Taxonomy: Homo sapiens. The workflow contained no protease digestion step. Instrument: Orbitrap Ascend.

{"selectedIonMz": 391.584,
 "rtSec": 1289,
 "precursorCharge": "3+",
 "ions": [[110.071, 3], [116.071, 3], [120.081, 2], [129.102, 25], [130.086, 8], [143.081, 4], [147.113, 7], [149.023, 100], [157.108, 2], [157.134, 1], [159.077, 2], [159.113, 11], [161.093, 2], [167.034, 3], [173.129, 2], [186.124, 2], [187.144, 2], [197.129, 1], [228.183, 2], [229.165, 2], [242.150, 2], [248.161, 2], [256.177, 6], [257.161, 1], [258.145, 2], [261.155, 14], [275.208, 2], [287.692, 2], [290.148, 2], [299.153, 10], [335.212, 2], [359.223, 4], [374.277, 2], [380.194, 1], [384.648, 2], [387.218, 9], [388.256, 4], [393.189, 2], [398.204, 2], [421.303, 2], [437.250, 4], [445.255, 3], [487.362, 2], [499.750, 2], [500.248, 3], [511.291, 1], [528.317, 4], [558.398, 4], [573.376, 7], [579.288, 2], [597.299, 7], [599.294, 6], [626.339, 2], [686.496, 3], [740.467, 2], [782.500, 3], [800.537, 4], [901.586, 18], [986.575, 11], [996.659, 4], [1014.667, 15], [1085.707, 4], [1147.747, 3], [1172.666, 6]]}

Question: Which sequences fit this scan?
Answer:
  SALTNKAIVKK (almost certain, 99%)

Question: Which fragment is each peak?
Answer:
y1-18: 129.102
y1-17: 130.086
y1: 147.113
b2: 159.077
y2: 275.208
y3: 374.277
y4: 487.362
y5: 558.398
y6: 686.496
y7: 800.537
y8: 901.586
y9-18: 996.659
y9: 1014.667
y10: 1085.707
Looks chimeric with: RVMPDGKIQK (3+, m/z 391.23): b2 256.177, b3 387.218, y3 388.256, y5 573.376, b5 599.294